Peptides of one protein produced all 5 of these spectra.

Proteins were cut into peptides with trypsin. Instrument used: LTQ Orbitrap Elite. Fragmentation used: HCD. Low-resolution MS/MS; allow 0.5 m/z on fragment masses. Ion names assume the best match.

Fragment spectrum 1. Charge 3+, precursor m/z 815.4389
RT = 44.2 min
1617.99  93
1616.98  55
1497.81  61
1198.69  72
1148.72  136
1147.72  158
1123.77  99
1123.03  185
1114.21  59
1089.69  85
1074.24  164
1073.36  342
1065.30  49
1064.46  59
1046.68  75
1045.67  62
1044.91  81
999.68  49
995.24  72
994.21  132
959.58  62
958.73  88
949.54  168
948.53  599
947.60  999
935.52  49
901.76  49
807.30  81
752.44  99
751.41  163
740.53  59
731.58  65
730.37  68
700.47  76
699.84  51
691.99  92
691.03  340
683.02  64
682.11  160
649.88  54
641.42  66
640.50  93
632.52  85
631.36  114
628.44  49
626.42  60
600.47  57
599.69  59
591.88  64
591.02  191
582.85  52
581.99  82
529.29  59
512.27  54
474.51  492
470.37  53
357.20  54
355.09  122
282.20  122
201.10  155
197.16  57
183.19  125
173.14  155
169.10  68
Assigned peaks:
  751.41 y7
  947.60 y9
  474.51 y9^2
  1046.68 y10
  1147.72 y11
  1616.98 y16
  901.76 y18^2
  958.73 y19^2
  994.21 y20^2
  1044.91 y21^2
  1073.36 y22^2
  1123.03 y23^2
  201.10 b2
  357.20 b4
  529.29 b6
  700.47 b8
  1198.69 b13
  699.84 b15^2
  1497.81 b16
  183.19 b2-H2O
  282.20 b3-H2O
  626.42 b7-NH3
  591.02 b13-H2O^2
  640.50 b14-H2O^2
  740.53 b16-H2O^2
  173.14 a2
  691.03 b15-H2O^2 or y21-H2O^3
  752.44 y7 M+1
  948.53 y9 M+1
  1148.72 y11 M+1
Interpretation: VTVGTANGKPGDTVTVPVTFADVAK (confidence 0.99)

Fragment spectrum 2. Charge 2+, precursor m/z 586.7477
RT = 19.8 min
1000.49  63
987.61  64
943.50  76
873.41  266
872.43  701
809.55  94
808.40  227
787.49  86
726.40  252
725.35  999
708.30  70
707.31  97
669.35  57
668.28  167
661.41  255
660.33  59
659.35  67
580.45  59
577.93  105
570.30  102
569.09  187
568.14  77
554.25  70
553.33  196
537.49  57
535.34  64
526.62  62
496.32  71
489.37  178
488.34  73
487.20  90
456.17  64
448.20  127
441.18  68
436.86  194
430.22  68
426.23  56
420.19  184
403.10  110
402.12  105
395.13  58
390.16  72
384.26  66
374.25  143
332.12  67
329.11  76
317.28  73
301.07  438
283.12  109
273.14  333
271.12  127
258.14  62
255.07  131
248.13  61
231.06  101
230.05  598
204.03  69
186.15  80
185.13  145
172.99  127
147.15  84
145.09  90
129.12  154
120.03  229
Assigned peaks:
  147.15 y1
  248.13 y2
  395.13 y3
  496.32 y4
  553.33 y5
  668.28 y6
  725.35 y7
  872.43 y8
  436.86 y8^2
  943.50 y9
  1000.49 y10
  172.99 b2
  230.05 b3
  301.07 b4
  448.20 b5
  129.12 y1-H2O
  535.34 y5-H2O
  707.31 y7-H2O
  283.12 b4-H2O
  430.22 b5-H2O
  487.20 b6-H2O
  659.35 b8-H2O
  145.09 a2
  273.14 a4
  420.19 a5
  577.93 p-H2O^2
  120.03 F immonium
  554.25 y5 M+1
  669.35 y6 M+1
  726.40 y7 M+1
  873.41 y8 M+1
Interpretation: DGGAFGDGTM[+15.9949]TK (confidence 0.99)

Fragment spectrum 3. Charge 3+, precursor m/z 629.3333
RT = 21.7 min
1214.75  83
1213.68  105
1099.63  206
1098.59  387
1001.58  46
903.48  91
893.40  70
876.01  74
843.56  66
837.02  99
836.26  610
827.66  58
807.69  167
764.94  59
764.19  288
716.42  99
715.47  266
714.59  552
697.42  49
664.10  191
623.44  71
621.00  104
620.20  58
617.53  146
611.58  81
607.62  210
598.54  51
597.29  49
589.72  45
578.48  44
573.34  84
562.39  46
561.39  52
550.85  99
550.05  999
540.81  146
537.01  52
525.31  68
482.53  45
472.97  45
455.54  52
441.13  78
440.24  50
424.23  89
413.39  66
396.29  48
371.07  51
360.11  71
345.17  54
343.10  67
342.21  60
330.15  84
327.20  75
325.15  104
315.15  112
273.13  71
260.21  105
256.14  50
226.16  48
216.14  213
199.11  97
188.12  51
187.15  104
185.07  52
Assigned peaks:
  260.21 y2
  715.47 y6
  843.56 y7
  472.97 y8^2
  1001.58 y9
  1098.59 y10
  550.05 y10^2
  1213.68 y11
  607.62 y11^2
  664.10 y12^2
  714.59 y13^2
  764.19 y14^2
  807.69 y15^2
  836.26 y16^2
  216.14 b2
  273.13 b3
  360.11 b4
  697.42 y6-H2O
  540.81 y10-H2O^2
  199.11 b2-NH3
  256.14 b3-NH3
  342.21 b4-H2O
  343.10 b4-NH3
  716.42 y6 M+1
  1099.63 y10 M+1
  1214.75 y11 M+1
Interpretation: TNGSVTIDPGTQPTKELK (confidence 0.99)

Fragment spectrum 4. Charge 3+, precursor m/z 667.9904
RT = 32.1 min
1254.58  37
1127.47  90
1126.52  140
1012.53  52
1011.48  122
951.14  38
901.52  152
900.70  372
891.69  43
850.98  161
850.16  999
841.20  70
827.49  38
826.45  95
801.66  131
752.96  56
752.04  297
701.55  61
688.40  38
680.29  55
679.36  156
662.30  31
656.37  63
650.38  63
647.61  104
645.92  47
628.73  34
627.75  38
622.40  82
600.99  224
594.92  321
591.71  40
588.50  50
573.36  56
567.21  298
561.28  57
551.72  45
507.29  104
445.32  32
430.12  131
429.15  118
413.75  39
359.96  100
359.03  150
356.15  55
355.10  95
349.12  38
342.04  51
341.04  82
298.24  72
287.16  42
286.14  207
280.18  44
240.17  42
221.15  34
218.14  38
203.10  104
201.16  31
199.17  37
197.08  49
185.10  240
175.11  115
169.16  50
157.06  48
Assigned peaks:
  218.14 y2
  349.12 y3
  507.29 y5
  622.40 y6
  679.36 y7
  826.45 y8
  413.75 y8^2
  1011.48 y11
  1126.52 y12
  1254.58 y13
  627.75 y13^2
  701.55 y14^2
  752.04 y15^2
  801.66 y16^2
  850.16 y17^2
  567.21 y17^3
  900.70 y18^2
  600.99 y18^3
  951.14 y19^2
  203.10 b2
  594.92 y18-H2O^3
  185.10 b2-H2O
  286.14 b3-H2O
  573.36 a6
  175.11 a2 or y3^2
  680.29 y7 M+1
  1012.53 y11 M+1
  1127.47 y12 M+1
Interpretation: TTTPVTFKDGGAFGDGTMAK (confidence 0.99)

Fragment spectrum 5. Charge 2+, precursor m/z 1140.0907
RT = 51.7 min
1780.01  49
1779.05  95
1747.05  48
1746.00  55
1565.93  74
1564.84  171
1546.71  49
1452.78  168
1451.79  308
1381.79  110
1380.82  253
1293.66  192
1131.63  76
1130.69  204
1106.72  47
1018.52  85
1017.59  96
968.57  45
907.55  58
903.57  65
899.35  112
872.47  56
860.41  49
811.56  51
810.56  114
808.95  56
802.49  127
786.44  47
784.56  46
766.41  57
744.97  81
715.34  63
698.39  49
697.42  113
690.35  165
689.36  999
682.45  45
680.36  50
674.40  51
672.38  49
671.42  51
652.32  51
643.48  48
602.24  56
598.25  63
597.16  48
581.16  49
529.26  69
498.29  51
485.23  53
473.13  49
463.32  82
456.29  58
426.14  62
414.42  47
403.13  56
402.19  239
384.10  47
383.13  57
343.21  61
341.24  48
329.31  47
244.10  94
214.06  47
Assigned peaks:
  463.32 y4
  689.36 y6
  802.49 y7
  903.57 y8
  1017.59 y9
  1130.69 y10
  1293.66 y11
  1380.82 y12
  1451.79 y13
  1564.84 y14
  1779.05 y16
  402.19 b4
  602.24 b6
  715.34 b7
  899.35 b9
  671.42 y6-H2O
  784.56 y7-H2O
  697.42 b7-H2O
  810.56 b8-H2O
  968.57 b10-H2O
  403.13 b4 M+1
  690.35 y6 M+1
  1381.79 y12 M+1
  1452.78 y13 M+1
  1565.93 y14 M+1
  1780.01 y16 M+1
Interpretation: GTNEVTLLASYLNTLPENTTK (confidence 0.99)

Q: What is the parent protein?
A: Cellulosome anchoring protein cohesin region (Ccel_0728, B8I7V0, Ruminiclostridium cellulolyticum).